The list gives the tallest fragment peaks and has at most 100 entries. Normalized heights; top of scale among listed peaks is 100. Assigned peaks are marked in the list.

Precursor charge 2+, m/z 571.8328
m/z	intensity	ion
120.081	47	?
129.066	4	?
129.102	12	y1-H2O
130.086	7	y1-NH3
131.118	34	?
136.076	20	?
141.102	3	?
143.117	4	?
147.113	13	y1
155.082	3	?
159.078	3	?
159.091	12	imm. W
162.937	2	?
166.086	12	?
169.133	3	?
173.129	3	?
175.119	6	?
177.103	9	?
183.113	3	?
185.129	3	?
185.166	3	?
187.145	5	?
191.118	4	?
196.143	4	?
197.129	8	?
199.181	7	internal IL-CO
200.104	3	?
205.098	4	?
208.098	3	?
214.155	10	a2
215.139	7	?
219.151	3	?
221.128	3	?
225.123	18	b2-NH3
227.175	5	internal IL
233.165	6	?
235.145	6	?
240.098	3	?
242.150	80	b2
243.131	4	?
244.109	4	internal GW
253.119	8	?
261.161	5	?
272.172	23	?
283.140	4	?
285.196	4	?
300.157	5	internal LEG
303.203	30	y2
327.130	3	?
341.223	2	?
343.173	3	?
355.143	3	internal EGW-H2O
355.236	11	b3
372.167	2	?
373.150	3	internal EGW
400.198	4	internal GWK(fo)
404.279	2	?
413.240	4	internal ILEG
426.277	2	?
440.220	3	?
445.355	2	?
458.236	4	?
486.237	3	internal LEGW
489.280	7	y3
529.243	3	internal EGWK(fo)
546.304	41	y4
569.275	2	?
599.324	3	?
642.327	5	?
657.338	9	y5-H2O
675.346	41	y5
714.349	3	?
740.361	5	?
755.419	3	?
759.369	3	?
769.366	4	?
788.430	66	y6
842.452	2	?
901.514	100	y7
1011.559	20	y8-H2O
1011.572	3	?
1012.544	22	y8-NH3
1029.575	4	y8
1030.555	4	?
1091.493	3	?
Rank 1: IQILEGWK(fo)K
Reliability: 90%
Lower-ranked matches: none
Calculated monoisotopic mass: 1141.6495 Da
Intensity explained: 62%
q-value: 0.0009
Source protein: NAD(P)H dehydrogenase [quinone] 1 (NQO1, P15559)
Position in protein: 202-210

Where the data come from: The sample under study is from Homo sapiens. Experimental condition: material: laser-microdissected glomeruli (FFPE kidney biopsy). The protease used was trypsin.